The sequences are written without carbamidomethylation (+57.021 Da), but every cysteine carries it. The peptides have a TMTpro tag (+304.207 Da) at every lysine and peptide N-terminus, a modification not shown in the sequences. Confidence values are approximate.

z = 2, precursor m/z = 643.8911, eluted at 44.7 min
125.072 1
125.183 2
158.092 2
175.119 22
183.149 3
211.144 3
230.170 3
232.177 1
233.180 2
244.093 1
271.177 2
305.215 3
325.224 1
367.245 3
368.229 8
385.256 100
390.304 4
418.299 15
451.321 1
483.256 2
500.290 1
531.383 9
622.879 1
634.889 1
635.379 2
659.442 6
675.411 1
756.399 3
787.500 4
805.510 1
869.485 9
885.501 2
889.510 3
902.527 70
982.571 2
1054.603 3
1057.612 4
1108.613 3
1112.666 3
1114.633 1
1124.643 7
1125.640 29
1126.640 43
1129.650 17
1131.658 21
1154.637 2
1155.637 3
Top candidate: IIQQDPLR
Posterior probability: 0.99
Monoisotopic mass: 1285.7679 Da; Precursor error: -0.2 ppm; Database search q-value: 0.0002; Observed mass: 1285.768 Da
Fragment annotation:
125.072 1 n/a
125.183 2 n/a
158.092 2 y1-NH3
175.119 22 y1
183.149 3 internal PL-CO
211.144 3 internal PL
230.170 3 n/a
232.177 1 n/a
233.180 2 n/a
244.093 1 internal QD
271.177 2 y2-NH3
305.215 3 tag ion
325.224 1 n/a
367.245 3 y3-H2O
368.229 8 y3-NH3
385.256 100 y3
390.304 4 a1
418.299 15 b1
451.321 1 n/a
483.256 2 y4-NH3
500.290 1 n/a
531.383 9 b2
622.879 1 n/a
634.889 1 p-H2O²⁺
635.379 2 p-NH3²⁺
659.442 6 b3
675.411 1 n/a
756.399 3 y6
787.500 4 b4
805.510 1 n/a
869.485 9 y7
885.501 2 b5-NH3
889.510 3 n/a
902.527 70 b5
982.571 2 n/a
1054.603 3 n/a
1057.612 4 n/a
1108.613 3 n/a
1112.666 3 b7
1114.633 1 n/a
1124.643 7 n/a
1125.640 29 n/a
1126.640 43 n/a
1129.650 17 n/a
1131.658 21 n/a
1154.637 2 n/a
1155.637 3 n/a

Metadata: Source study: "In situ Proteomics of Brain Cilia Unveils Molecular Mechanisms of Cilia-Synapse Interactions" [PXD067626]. Organism(s): Mus musculus. Sample conditions: extract: streptavidin-enriched biotinylated proteins; fraction: fraction 5. For digestion, trypsin was used. Fragmentation was carried out by HCD.